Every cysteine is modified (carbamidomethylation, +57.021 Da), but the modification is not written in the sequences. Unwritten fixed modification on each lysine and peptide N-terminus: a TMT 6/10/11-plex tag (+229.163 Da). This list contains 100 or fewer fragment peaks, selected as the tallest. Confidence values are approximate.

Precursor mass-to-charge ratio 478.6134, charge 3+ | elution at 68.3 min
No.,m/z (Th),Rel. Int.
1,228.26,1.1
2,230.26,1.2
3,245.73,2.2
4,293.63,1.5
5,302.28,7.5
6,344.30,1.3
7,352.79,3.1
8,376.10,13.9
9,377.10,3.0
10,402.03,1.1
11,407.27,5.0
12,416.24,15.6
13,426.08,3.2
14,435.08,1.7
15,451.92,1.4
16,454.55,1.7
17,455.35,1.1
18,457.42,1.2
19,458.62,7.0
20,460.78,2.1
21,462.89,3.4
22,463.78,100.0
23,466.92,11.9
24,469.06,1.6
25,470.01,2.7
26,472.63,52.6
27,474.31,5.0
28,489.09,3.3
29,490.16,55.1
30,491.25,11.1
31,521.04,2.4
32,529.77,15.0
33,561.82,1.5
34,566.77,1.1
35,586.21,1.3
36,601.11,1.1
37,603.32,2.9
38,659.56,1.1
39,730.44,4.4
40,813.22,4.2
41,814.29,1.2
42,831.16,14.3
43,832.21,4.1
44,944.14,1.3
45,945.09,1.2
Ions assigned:
376.10 y1 +K
490.16 y2 +N
245.73 y2++
603.32 y3 +L
302.28 y3++
352.79 y4++ +T
730.44 b4
831.16 b5 +T
416.24 b5++
813.22 b5-H2O
407.27 b5-H2O++
463.78 b6-H2O++
377.10 y1 13C
491.25 y2 13C
814.29 b5-H2O 13C
832.21 b5 13C
Call: ELEETLNK
Confidence in the match: almost certain
Precursor mass error: +0.3 ppm
Cleavages seen: 4 of 7
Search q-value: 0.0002
Protein: CLIP-associating protein 2 (Clasp2, Q8BRT1)
Species: Mus musculus
Residues the ladder does not order: E1-E4

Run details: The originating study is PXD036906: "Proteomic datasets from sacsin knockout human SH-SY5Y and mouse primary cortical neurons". Taxonomy: Mus musculus. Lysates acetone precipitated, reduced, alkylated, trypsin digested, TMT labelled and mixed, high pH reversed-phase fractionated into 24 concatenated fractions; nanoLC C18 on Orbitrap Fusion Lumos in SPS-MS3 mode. Digestion: trypsin. The peptide ions were fragmented by CID. Expect fragment mass errors of up to 0.5 m/z.